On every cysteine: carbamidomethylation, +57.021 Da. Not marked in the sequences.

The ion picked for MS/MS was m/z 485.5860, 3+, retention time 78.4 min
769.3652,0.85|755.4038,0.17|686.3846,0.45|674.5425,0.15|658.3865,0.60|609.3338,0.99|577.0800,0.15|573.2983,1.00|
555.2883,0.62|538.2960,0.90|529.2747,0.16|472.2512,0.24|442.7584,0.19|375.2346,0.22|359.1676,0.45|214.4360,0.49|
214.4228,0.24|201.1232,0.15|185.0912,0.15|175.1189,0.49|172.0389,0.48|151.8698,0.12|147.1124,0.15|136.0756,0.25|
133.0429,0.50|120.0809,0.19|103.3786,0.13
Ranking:
1) RSN[Deamidated]LTLCAYTVR (0.98)
Molecular formula: C61H103N19O20S; Calculated monoisotopic mass: 1453.7347 Da; Precursor mass error: +1.0 ppm; Explained intensity: 74%; Backbone bonds with an ion: 8 of 11; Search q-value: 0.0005; Protein's organism: Stylophora pistillata; Neutral mass: 1453.736 Da; Order taken from the database: R1-N3, T10-V11
Labelled peaks: 573.2983 [b5], 609.3338 [y5], 538.2960 [y4], 769.3652 [y6], 555.2883 [b5-H2O], 658.3865 [a6], 133.0429 [C(cam) immonium], 175.1189 [y1], 359.1676 [b3], 686.3846 [b6], 136.0756 [Y immonium], 472.2512 [b4], 375.2346 [y3], 201.1232 [internal-TV]

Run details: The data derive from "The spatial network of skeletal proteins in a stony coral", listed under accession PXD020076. Species: Stylophora pistillata. Experimental condition: material: skeleton (cleaned skeletal powder); treatment: BS3 cross-linking; extract: EDTA-soluble skeletal organic matrix. Proteins were cut into peptides with trypsin. Measured on Q Exactive HF.